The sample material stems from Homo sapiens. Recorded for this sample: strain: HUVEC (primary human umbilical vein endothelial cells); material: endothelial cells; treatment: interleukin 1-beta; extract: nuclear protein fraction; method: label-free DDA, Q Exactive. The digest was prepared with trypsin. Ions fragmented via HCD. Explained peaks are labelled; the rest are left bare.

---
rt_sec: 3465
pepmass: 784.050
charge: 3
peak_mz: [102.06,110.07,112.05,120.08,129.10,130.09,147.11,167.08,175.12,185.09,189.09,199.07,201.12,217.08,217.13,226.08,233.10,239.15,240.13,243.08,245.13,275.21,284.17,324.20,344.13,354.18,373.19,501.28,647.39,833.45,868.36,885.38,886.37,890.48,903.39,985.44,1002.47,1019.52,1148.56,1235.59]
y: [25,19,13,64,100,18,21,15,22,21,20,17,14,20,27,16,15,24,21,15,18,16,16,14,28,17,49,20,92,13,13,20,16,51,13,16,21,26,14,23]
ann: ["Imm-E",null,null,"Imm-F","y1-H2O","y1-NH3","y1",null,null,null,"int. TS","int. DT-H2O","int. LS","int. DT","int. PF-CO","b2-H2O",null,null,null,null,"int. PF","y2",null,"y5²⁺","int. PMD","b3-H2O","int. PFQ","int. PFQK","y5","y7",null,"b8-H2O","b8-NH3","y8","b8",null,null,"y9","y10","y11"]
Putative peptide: QDKPMDTSVLSEEGGEPFQKK
Probability: 99%
Formula: C100H160N26O37S
From protein: TP53-binding protein 1 (TP53BP1, Q12888)
Species: Homo sapiens